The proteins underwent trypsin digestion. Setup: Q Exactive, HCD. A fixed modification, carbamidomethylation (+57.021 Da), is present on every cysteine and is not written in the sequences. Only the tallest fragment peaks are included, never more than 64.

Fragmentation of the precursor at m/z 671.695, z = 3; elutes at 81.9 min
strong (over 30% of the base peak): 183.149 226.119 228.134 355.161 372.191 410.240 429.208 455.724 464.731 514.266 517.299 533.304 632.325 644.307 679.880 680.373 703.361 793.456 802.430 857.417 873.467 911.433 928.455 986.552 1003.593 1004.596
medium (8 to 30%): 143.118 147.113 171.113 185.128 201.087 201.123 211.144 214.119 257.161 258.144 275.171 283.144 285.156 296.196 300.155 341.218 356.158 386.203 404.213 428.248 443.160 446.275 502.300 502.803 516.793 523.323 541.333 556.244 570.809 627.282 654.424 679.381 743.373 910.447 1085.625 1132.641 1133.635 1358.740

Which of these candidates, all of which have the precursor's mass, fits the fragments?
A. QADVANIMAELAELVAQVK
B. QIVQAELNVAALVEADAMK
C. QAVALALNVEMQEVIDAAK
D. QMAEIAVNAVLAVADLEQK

It's D: QMAEIAVNAVLAVADLEQK. Matches among the b and y ions: 1 for A, 2 for B, 4 for C and 14 for D.

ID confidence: confident
Identified fragments:
- 873.467: y8
- 986.552: y9
- 703.361: y6
- 802.430: y7
- 644.307: b6
- 632.325: y5
- 928.455: b9
- 911.433: b9-NH3
- 857.417: b8
- 517.299: y4
- 275.171: y2
- 285.156: int. AVN
- 743.373: b7
- 386.203: y3-H2O
- 258.144: y2-NH3
- 443.160: b4-NH3
- 404.213: y3
- 910.447: b9-H2O
- 257.161: y2-H2O
- 627.282: b6-NH3
- 147.113: y1
- 300.155: int. ADL
- 556.244: b5-NH3
- 1085.625: y10